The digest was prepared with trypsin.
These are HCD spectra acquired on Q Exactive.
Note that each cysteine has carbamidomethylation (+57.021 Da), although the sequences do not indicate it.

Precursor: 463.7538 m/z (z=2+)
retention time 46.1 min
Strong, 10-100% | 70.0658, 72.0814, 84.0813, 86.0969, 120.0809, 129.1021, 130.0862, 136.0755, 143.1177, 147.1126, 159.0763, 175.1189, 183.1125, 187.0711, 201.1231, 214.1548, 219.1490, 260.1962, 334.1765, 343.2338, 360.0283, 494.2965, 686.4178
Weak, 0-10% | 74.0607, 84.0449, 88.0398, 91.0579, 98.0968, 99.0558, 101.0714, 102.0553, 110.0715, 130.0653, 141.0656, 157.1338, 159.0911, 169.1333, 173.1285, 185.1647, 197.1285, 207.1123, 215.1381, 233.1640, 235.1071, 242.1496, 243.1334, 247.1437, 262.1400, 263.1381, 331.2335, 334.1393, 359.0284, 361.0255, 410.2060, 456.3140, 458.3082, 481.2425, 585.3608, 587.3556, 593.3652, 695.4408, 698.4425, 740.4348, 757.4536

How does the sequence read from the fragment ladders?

The 2+ precursor at m/z 463.7538 corresponds to a neutral mass of 925.493 Da.

y series from the C-terminal end, starting value H2O + H+ (19.018):
y1 147.1126: +128.0948 = K
y2 260.1962: +113.0836 = L/I
y3 331.2335: +71.0373 = A
y4 494.2965: +163.0630 = Y
y5 593.3652: +99.0687 = V
y6 740.4348: +147.0696 = F
Step from the last y ion to MH+: 186.07 = a gap that could be W, or A + D, or E + G

The b ions, taken from the N-terminus, build up from a proton (1.007):
b 187.0711: +186.0638 = a gap that could be W, or A + D, or E + G
b 334.1393: +147.0682 = F

Partial sequence: <gap 186.0638>FVYALK. Each L may be isoleucine.

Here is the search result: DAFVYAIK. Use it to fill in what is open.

Gap 186.0638 -> DA (186.064)
Peptide mass: 925.491 Da (calculated).

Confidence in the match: secure, 99%
Fragment assignments: y1 at 147.1126; y2 at 260.1962; y3 at 331.2335; y4 at 494.2965; y5 at 593.3652; y6 at 740.4348; b2 at 187.0711; b3 at 334.1393; y1-H2O at 129.1021; y1-NH3 at 130.0862; a1 at 88.0398; a2 at 159.0763; int(YA-CO) at 207.1123; int(FV-CO) at 219.1490; int(YA) at 235.1071; int(FV) at 247.1437; int(VY) at 263.1381; int(VYA) at 334.1765; int(FVY) at 410.2060; int(AFVY) at 481.2425; Imm-V at 72.0814; Imm-K-NH3 at 84.0813; Imm-L/I at 86.0969; Imm-F at 120.0809; Imm-Y at 136.0755